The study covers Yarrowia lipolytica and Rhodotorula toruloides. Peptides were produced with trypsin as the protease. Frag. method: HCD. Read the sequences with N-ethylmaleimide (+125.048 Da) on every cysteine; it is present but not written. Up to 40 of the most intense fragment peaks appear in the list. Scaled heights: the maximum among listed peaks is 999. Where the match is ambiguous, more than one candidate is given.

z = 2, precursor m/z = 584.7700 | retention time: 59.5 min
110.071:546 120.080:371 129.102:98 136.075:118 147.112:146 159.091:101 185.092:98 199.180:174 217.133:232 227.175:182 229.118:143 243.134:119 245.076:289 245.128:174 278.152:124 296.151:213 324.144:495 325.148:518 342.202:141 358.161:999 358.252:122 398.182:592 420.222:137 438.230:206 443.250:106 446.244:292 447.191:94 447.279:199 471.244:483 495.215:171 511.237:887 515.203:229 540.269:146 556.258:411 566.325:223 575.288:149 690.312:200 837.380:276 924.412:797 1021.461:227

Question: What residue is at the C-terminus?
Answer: Lysine, written K.

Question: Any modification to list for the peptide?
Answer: No reportable modification.

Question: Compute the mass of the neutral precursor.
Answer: Neutral mass = 2 × (m/z − 1.00728) = 1167.525 Da.

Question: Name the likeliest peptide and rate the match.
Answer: FPSFDEPAMK
Assignment confidence: confident
Next best: -

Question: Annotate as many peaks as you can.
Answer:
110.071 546 ?
120.080 371 immonium F
129.102 98 y1-H2O
136.075 118 ?
147.112 146 y1
159.091 101 ?
185.092 98 ?
199.180 174 ?
217.133 232 a2
227.175 182 ?
229.118 143 ?
243.134 119 ?
245.076 289 ?
245.128 174 b2
278.152 124 y2
296.151 213 ?
324.144 495 ?
325.148 518 ?
342.202 141 ?
358.161 999 ?
358.252 122 ?
398.182 592 ?
420.222 137 ?
438.230 206 ?
443.250 106 ?
446.244 292 y4
447.191 94 ?
447.279 199 ?
471.244 483 ?
495.215 171 ?
511.237 887 y9^2+
515.203 229 ?
540.269 146 ?
556.258 411 ?
566.325 223 ?
575.288 149 y5
690.312 200 y6
837.380 276 y7
924.412 797 y8
1021.461 227 y9